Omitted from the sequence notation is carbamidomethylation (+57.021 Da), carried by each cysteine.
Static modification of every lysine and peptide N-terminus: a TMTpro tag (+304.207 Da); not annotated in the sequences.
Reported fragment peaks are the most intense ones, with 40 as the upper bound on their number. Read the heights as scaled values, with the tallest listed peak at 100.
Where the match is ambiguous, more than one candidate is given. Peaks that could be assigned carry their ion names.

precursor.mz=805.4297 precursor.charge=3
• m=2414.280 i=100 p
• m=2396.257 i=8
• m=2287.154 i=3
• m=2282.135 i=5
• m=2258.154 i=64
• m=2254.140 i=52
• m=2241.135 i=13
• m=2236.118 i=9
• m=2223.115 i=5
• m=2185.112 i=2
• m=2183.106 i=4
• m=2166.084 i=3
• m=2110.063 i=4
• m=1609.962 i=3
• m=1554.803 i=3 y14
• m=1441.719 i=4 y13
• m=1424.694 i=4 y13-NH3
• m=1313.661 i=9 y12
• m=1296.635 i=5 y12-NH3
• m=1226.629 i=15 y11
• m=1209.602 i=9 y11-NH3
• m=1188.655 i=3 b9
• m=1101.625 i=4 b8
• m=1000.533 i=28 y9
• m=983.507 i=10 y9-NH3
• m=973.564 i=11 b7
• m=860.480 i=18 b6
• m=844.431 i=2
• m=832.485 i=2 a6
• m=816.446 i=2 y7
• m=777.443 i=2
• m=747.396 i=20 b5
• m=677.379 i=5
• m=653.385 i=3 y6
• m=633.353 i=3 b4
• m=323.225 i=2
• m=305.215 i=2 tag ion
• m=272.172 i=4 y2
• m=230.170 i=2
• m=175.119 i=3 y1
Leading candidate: PSSGNLLQSPEPSYGPARPR
Estimated confidence: 99%
Precursor error: -0.1 ppm
Share of listed intensity explained: 58%
Backbone bonds with an ion: 11 of 19
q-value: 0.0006
Protein: Ras/Rap GTPase-activating protein SynGAP (Syngap1, Q9QUH6)
Position in protein: 1086-1105
Species: Rattus norvegicus
Precursor neutral mass: 2413.267 Da
Stretches of unproven order: P1-G4, P10-E11, P12-S13, G15-R18

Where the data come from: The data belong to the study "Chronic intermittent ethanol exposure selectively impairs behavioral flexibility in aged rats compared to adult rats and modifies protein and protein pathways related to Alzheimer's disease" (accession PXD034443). Taxonomy: Rattus norvegicus. Conditions of this sample: material: hippocampus; time: young adult (8 weeks old at start); tmt mix: ethanol gavage and water gavage rats; fraction: 4. Cleavage enzyme: trypsin. The peptides were measured on Q Exactive HF.